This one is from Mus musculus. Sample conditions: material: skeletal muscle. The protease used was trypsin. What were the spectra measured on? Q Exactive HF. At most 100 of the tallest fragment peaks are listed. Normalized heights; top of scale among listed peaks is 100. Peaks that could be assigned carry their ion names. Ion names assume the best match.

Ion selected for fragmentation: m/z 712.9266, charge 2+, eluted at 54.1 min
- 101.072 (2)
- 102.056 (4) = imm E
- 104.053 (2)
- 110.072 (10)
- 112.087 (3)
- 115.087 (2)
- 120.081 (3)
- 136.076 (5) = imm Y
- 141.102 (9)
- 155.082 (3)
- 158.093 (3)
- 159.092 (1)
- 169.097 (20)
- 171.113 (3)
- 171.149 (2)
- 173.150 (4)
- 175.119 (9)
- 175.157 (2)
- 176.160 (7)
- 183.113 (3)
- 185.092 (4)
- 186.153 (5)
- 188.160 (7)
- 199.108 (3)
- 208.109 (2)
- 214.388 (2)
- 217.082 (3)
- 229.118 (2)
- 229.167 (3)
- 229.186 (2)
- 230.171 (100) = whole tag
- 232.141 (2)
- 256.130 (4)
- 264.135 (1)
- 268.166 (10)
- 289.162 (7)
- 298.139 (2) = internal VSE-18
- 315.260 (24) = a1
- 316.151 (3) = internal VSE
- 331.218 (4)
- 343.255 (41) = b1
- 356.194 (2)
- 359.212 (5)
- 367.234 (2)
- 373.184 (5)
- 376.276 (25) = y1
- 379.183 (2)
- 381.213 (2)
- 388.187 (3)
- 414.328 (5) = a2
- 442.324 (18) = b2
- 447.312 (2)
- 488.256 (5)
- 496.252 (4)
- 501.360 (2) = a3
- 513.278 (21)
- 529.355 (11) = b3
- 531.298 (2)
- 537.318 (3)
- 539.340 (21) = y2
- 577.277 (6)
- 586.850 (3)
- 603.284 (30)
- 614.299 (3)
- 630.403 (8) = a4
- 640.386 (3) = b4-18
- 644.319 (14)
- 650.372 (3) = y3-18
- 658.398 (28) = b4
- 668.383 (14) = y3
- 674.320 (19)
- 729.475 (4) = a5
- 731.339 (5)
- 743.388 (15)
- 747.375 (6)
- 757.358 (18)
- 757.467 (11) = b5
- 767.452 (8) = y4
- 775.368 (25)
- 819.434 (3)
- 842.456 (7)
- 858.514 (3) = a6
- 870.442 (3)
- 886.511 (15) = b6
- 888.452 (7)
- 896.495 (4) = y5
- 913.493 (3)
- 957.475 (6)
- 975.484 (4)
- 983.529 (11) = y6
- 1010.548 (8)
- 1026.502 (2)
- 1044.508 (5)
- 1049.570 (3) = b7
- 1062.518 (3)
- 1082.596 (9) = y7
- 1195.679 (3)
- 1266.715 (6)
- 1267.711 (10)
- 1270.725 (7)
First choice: (tmt)-LVSEVEYK(tmt)
How sure: 0.99
Competing matches: n/a
PTMs: a TMT 6/10/11-plex tag on the N-terminus and a TMT 6/10/11-plex tag on K8
Elemental formula: C60[13C]8H111N11[15N]2O19
Precursor error: +4.1 ppm
Bond coverage: 7 of 7
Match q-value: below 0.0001
Taxon: Mus musculus
Neutral mass: 1423.839 Da
Order taken from the database: none